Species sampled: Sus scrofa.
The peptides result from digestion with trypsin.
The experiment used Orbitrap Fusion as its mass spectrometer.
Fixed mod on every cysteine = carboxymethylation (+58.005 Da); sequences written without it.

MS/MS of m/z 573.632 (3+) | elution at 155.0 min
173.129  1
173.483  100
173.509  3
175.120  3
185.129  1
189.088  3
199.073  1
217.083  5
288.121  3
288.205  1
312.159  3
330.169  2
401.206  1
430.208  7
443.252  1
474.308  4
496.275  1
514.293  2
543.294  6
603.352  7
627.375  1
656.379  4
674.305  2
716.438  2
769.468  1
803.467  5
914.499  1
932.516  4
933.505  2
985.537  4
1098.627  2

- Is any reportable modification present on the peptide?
  No modifications to list.

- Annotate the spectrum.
  175.12 -> y(1)+, 288.21 -> y(2)+, 474.31 -> y(4)+, 603.35 -> y(5)+, 716.44 -> y(6)+, 803.47 -> y(7)+, 932.52 -> y(8)+, 217.08 -> b(2)+, 288.12 -> b(3)+, 674.31 -> b(7)+, 914.50 -> y(8)-H2O+, 514.29 -> y(9)-H2O++, 1098.63 -> y(10)-H2O+, 199.07 -> b(2)-H2O+, 189.09 -> a(2)+, 312.16 -> int. LES-H2O, 330.17 -> int. LES, 401.21 -> int. SEAL, 443.25 -> int. LESL

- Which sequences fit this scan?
  TDAVSEALESLESVLR (99%)